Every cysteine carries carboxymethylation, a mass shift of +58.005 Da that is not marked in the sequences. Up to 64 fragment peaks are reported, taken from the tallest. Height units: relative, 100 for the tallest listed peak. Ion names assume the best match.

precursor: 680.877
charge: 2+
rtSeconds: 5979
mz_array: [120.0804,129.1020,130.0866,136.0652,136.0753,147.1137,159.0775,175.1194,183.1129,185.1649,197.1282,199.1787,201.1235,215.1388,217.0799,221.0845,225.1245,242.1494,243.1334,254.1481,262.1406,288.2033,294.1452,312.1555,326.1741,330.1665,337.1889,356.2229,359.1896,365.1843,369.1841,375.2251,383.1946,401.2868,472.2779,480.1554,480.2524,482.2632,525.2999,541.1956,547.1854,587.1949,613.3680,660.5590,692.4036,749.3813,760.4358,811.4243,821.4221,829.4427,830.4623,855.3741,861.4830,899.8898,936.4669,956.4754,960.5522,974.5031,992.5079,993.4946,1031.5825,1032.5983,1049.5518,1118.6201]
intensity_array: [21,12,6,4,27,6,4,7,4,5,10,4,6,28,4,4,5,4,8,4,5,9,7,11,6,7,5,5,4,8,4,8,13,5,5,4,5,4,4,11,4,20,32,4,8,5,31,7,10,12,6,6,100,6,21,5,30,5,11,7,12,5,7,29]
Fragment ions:
175.1194,y1+
288.2033,y2+
401.2868,y3+
613.3680,y5+
760.4358,y6+
861.4830,y7+
960.5522,y8+
1031.5825,y9+
1118.6201,y10+
243.1334,b2+
330.1665,b3+
225.1245,b2-H2O+
312.1555,b3-H2O+
383.1946,b4-H2O+
482.2632,b5-H2O+
215.1388,a2+
159.0775,internal SA
183.1129,internal LS-H2O
201.1235,internal LS
326.1741,internal PDI
120.0804,immonium F
Peptide candidates:
1. ELSAVTFPDIIR: almost certain, 99%
Modifications: none; Formula: C62H101N15O19; Bond coverage: 9 of 11; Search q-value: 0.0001; From protein: Signal transducer and activator of transcription 1 (STAT1, Q764M5); Position in protein: 638-649; Organism: Sus scrofa; Order taken from the database: E1-L2, P8-D9

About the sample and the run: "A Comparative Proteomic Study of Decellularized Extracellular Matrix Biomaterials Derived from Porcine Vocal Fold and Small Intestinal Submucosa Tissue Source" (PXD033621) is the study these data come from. Species sampled: Sus scrofa. The sample: material: vocal fold; treatment: native (not decellularized). The protease used was trypsin. The experiment used Orbitrap Fusion as its mass spectrometer.